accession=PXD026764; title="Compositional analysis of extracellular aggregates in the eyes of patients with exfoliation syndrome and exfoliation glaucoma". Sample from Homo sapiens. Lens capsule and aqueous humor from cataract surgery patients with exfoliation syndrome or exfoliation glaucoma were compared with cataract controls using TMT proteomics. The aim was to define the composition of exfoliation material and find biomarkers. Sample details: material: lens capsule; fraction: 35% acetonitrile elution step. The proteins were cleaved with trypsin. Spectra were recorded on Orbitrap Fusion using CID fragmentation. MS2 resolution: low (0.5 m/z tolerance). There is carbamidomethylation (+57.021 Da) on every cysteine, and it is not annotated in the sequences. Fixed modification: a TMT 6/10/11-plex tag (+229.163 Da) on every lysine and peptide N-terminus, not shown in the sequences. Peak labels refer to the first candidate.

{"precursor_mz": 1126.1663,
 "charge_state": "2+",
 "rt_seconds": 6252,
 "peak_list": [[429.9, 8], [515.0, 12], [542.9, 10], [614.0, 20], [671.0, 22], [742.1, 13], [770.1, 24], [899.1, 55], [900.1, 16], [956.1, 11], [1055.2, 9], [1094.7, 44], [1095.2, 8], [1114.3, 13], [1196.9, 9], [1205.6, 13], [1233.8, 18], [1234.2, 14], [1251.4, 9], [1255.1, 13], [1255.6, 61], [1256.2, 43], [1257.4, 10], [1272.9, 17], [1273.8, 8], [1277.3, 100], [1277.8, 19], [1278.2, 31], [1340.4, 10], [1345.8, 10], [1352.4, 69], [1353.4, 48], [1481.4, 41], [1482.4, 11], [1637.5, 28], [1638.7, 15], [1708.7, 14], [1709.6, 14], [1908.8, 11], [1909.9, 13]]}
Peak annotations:
1352.4 y13
1255.6 y12
899.1 b7
1353.4 y13 13C
1481.4 y14
1637.5 y16
770.1 b6
671.0 b5
614.0 b4
900.1 b7 13C
1638.7 y16 13C
1709.6 y17 13C
1708.7 y17
742.1 a6
1909.9 y19 13C
515.0 a3
956.1 y9
1908.8 y19
1482.4 y14 13C
542.9 b3
1055.2 y10
429.9 b2
Candidate sequences:
- ISLAGVEPSLVQAALGQ(+0.98)LVR 0.50
- ISLAGVEPSLVQ(+0.98)AALGQLVR 0.40
From protein: Papilin (PAPLN, O95428); Position in protein: 909-928; Organism: Homo sapiens; Neutral mass: 2250.318 Da